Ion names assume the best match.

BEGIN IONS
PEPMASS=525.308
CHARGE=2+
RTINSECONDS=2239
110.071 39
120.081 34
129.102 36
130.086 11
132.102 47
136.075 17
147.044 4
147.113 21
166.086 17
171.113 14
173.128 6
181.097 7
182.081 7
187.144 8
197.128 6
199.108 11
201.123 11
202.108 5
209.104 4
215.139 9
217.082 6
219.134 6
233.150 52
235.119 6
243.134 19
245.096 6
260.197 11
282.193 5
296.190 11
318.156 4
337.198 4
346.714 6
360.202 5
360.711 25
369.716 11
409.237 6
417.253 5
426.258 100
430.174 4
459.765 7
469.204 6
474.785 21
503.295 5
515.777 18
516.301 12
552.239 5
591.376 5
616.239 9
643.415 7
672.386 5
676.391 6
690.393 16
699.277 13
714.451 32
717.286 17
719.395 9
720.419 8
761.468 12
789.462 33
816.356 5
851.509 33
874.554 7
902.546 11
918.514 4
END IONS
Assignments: 132.10 (y1 +L) | 643.42 (y5) | 714.45 (y6 +A) | 851.51 (y7 +H) | 426.26 (y7++) | 474.79 (y8++ +P) | 199.11 (b2 +TP) | 676.39 (b6) | 918.51 (b8 +IE) | 459.77 (b8++) | 243.13 (y2-H2O) | 417.25 (y7-H2O++) | 181.10 (b2-H2O) | 318.16 (b3-H2O) | 171.11 (a2) | 516.30 (p-H2O++) | 209.10 (int HA) | 235.12 (int PH) | 110.07 (imm H)
First choice: TPHARIIEL
Conf.: almost certain
Mods: none
Theoretical neutral mass: 1048.6029 Da
Source protein: Amyloid-beta A4 precursor protein-binding family A member 3 (APBA3, O96018)
Protein positions: 537-545
Neutral mass: 1048.601 Da
Residues whose order the peaks leave open: R5-I6, I7-E8

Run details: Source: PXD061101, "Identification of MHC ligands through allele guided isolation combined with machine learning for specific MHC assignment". The sample analysed here came from Homo sapiens. W6/32 immunoprecipitation of MHC class I from CHAPS lysates, TFA elution, split onto C18 Sep-Pak with 5/20/35/50% ACN or sequential elution, C18 desalting; nanoLC (EASY-nLC 1200, C18-AQ, 44 min) on Orbitrap Exploris 480 / Q Exactive, DDA. Experimental condition: strain: LP-1; material: cell line MHC class I immunopeptides; extract: 35% acetonitrile C18 elution. Protease treatment was omitted before the peptides were measured. Ions fragmented via HCD.